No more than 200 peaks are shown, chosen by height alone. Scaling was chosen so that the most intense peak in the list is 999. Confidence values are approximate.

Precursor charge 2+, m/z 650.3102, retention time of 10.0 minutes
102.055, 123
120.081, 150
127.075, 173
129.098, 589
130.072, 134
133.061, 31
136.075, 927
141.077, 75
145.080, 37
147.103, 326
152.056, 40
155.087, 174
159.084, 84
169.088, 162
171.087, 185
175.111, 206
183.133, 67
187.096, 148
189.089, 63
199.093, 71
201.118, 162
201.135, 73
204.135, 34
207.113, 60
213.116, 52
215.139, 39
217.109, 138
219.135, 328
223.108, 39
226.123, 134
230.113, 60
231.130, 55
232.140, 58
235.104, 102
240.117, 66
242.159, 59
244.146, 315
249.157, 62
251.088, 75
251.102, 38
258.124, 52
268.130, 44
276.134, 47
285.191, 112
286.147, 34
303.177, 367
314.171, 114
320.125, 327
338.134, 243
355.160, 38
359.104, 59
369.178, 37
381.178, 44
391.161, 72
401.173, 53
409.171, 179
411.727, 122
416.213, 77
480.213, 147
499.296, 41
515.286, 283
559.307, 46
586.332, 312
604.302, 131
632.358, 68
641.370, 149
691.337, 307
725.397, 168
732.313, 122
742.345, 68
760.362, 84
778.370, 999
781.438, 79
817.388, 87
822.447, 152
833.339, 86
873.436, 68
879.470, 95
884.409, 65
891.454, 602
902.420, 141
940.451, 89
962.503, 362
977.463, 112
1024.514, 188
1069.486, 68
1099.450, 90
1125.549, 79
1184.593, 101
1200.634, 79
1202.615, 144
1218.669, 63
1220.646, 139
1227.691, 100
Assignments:
303.177,y2 +QR
604.302,y5 +SVD
691.337,y6 +S
778.370,y7 +S
891.454,y8 +L
962.503,y9 +A
1125.549,y10 +Y
338.134,b3 +SSY
409.171,b4 +A
286.147,y2-NH3
401.173,y3-NH3
760.362,y7-H2O
381.178,y7-NH3(2+)
873.436,y8-H2O
320.125,b3-H2O
391.161,b4-H2O
136.075,Y immonium
Candidates, best first: {"SSYALSSSVDQR": 0.99}
PTMs: none
Bonds covered: 7 of 11
Observed mass: 1298.606 Da
Order taken from the database: S8-D10, Q11-R12

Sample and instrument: Digestion: trypsin.